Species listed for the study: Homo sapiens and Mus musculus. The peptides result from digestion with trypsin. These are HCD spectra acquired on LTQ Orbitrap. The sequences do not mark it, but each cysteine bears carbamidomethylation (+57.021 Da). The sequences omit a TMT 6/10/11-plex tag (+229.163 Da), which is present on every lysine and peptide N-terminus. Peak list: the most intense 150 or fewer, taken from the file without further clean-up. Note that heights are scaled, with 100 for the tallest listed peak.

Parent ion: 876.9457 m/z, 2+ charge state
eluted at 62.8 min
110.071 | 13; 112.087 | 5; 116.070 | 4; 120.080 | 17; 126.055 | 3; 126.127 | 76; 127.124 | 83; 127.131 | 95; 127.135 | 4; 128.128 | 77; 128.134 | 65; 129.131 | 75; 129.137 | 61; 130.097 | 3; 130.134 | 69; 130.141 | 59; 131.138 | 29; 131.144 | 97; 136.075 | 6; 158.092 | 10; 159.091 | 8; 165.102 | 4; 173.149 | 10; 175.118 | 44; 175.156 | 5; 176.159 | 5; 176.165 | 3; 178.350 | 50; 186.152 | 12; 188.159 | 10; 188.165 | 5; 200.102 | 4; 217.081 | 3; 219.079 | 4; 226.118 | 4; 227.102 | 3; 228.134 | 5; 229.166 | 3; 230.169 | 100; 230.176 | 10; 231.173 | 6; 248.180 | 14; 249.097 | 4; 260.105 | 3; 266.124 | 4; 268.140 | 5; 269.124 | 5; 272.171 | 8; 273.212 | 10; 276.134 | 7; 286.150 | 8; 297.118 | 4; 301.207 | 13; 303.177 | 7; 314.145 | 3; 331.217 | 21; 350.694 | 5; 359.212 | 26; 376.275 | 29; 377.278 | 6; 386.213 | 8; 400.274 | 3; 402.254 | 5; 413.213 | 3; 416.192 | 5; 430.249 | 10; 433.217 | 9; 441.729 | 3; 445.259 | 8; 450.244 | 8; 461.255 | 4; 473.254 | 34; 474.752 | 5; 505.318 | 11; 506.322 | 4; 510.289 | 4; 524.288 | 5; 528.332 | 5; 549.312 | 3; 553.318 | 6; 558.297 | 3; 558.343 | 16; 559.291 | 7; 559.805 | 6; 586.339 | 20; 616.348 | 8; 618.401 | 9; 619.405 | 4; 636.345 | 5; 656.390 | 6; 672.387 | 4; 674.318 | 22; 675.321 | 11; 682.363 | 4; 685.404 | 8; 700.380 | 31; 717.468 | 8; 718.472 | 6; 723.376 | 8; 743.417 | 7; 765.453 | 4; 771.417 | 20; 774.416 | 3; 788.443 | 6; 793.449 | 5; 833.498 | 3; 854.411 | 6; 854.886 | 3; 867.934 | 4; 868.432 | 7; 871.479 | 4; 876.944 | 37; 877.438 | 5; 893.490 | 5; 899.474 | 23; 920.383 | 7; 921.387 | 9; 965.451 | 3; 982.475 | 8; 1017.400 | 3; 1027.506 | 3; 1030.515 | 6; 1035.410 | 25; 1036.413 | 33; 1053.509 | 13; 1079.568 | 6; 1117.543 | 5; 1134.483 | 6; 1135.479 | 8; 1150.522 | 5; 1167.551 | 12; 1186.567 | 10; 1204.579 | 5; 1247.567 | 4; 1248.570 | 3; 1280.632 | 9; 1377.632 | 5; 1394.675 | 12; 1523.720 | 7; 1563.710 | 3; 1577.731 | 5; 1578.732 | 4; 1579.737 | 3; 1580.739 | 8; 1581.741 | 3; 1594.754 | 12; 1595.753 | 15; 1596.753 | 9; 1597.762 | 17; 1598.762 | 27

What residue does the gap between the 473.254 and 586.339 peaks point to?
gap=113.085; residue=leucine or isoleucine (L/I); residue mass=113.084

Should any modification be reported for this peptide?
None to report.

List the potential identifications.
ENLNAQMSSVFQR
Confidence in the match: 0.99
Next best: none close

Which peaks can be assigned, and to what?
230.169 whole tag | 131.144 reporter ion | 127.131 reporter ion | 127.124 reporter ion | 128.128 reporter ion | 126.127 reporter ion | 129.131 reporter ion | 130.134 reporter ion | 128.134 reporter ion | 129.137 reporter ion | 130.141 reporter ion | 175.118 y1+ | 876.944 precursor++ | 473.254 b2+ | 700.380 b4+ | 131.138 reporter ion | 359.212 b1+ | 899.474 b6+ | 331.217 a1+ | 771.417 b5+ | 586.339 b3+ | 120.080 imm F | 558.343 a3+ | 1053.509 y9+ | 1394.675 y12+ | 1167.551 y10+ | 1186.567 b9-H2O+ | 158.092 y1-NH3+ | 433.217 y3-NH3+ | 1280.632 y11+ | 450.244 y3+ | 286.150 y2-NH3+ | 445.259 a2+ | 723.376 y6+ | 982.475 y8+ | 868.432 precursor-NH3++ | 303.177 y2+ | 743.417 a5+ | 231.173 whole tag isotope | 1030.515 b7+ | 854.411 y7+ | 877.438 precursor++ isotope | 636.345 y5+ | 1204.579 b9+ | 1150.522 y10-NH3+ | 1117.543 b8+ | 112.087 imm R-NH3 | 871.479 a6+ | 127.135 reporter ion | 672.387 a4+ | 867.934 precursor-H2O++ | 682.363 b4-H2O+ | 413.213 NLNA internal | 549.312 y4+ | 965.451 y8-NH3+ | 314.145 NAQ internal

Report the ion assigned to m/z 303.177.
The m/z 303.177 peak is y2+, meaning the last 2 residues (QR), charge 1+.

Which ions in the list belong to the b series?
b1, b2, b3, b4, b5, b6, b7, b8 and b9.